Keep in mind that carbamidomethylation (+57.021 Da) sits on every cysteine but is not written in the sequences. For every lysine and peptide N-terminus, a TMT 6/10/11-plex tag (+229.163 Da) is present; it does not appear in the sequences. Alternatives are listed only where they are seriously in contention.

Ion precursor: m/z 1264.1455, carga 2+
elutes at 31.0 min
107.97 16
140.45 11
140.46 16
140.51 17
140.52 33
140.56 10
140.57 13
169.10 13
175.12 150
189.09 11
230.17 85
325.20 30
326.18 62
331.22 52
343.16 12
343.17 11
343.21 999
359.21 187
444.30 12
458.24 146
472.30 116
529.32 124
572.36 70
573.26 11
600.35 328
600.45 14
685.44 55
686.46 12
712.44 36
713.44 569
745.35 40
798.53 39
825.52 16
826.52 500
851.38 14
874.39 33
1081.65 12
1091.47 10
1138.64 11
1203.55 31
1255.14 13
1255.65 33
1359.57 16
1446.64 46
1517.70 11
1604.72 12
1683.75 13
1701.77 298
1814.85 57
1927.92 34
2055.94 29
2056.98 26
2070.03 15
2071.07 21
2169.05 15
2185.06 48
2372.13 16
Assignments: {"y1": 175.12, "y3": 343.21, "y4": 458.24, "y5": 573.26, "y7": 745.35, "y8": 874.39, "y11": 1203.55, "y13": 1446.64, "y15": 1604.72, "y16": 1701.77, "y16++": 851.38, "y17": 1814.85, "y18": 1927.92, "b1": 359.21, "b2": 472.30, "b3": 529.32, "b4": 600.35, "b5": 713.44, "b6": 826.52, "b9": 1081.65, "b19": 2185.06, "y3-H2O": 325.20, "y3-NH3": 326.18, "y16-H2O": 1683.75, "a1": 331.22, "a2": 444.30, "a4": 572.36, "a5": 685.44, "a6": 798.53, "precursor-H2O++": 1255.14, "internal PA": 169.10, "intact tag": 230.17, "precursor-H2O++ 13C": 1255.65}
Rank 1: ELGALLPSAGWLSEETADDPAR, high, 99%
Modified residues: only the fixed ones; Matched intensity: 91%; Cleavages seen: 15 of 21; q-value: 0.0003; Precursor neutral mass: 2526.276 Da; Stretches of unproven order: S8-A9, G10-W11, L12-E14, T16-A17, P20-A21

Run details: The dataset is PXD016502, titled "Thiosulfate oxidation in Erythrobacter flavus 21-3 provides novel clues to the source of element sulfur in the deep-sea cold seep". The sample derives from Qipengyuania flava. Conditions of this sample: strain: 21-3; genome: CP032228; material: cells; genotype: wild type; medium: 2216E marine broth in artificial seawater. The protease used was trypsin. Fragmentation was carried out by HCD, with Q Exactive Plus as the instrument.